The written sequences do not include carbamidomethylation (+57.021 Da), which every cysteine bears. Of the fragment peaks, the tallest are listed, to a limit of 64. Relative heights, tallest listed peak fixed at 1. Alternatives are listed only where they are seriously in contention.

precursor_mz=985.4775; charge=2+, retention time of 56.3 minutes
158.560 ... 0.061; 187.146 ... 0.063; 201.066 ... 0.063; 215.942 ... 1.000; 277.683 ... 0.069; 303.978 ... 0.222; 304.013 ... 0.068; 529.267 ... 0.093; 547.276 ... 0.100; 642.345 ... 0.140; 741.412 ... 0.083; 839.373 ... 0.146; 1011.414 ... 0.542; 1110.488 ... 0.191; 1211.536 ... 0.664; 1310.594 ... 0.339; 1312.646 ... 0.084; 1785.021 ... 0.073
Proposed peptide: TLTSSGLVTVGDACSASTSR [0.90]
Formula: C78H136N24O33S
Theoretical neutral mass: 1968.9422 Da
Source protein: Kinesin-like protein KIF21A (KIF21A, A0AAA9S5G5)
Protein positions: 1423-1442
Taxon: Bos taurus
Order taken from the database: T1-G6, G11-D12, A13-R20
Matched peaks:
a2	187.15
b6-H2O	529.27
b6	547.28
b7-H2O	642.35
b8-H2O	741.41
y8	839.37
y10	1011.41
y11	1110.49
y12	1211.54
y13	1310.59

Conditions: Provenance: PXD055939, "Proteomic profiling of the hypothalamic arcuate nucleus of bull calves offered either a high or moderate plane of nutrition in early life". The material is from Bos taurus. The sample: material: hypothalamic arcuate nucleus. Digestion: trypsin. Instrument used: Q Exactive HF. Fragmentation used: HCD.